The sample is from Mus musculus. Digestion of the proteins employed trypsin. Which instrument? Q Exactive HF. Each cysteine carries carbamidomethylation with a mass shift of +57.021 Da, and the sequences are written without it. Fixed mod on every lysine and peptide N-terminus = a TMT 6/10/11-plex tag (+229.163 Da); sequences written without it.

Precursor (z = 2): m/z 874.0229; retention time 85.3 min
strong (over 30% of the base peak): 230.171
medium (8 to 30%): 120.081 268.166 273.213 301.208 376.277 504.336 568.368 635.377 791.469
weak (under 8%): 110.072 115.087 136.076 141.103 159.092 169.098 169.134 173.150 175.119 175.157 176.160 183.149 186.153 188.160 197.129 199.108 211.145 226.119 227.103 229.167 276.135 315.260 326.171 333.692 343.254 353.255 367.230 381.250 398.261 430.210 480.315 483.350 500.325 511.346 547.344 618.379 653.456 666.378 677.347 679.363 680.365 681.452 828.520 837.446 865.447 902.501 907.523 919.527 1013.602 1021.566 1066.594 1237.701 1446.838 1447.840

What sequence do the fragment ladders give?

Precursor at m/z 874.0229 and 2+, hence neutral mass 1746.031 Da.

We read the y series from the C-terminus, starting from water plus a proton (19.018):
y1 376.277: +357.259 = K(+229.16)
y2 504.336: +128.059 = Q
y3 635.377: +131.041 = M
y? 791.469: +156.092 = a gap, perhaps R, or G + V
y? 919.527: +128.058 = Q
y? 1066.594: +147.067 = F
y? 1446.838: +380.244 = an unread stretch
The gap from the last y ion to the whole peptide (MH+) is 300.20, which corresponds to A with the terminal +229.16

From the N-terminus, the b series, with one proton (1.007) as its origin:
b1 301.208: +300.201 = A with the terminal +229.16
b2 398.261: +97.053 = P
b3 511.346: +113.085 = L/I
b4 568.368: +57.022 = G
b5 681.452: +113.084 = L/I
b6 828.520: +147.068 = F
b8 1013.602: +185.082 = a gap, perhaps A + N, or G + Q

From b 1013.602, y 791.469 and the neutral mass: 57.03 = G
From b 1013.602, y 635.377 and the neutral mass: 99.07 = V

The sequence assigned to this spectrum is APLGLFQGVMQK, and its computed mass is 1746.027 Da. These steps cannot tell L from I.

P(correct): 99%
Assignments: imm F at 120.081 | whole tag at 230.171 | PLG internal at 268.166 | a1 at 273.213 | b1 at 301.208 | y1 at 376.277 | PLGL internal at 381.250 | b2 at 398.261 | a3 at 483.350 | y2 at 504.336 | b3 at 511.346 | b4 at 568.368 | y3 at 635.377 | a5 at 653.456 | b5 at 681.452 | y5 at 791.469 | b6 at 828.520 | y6-NH3 at 902.501 | y6 at 919.527 | b8 at 1013.602 | y7 at 1066.594 | y11 at 1446.838 | y11 iso1 at 1447.840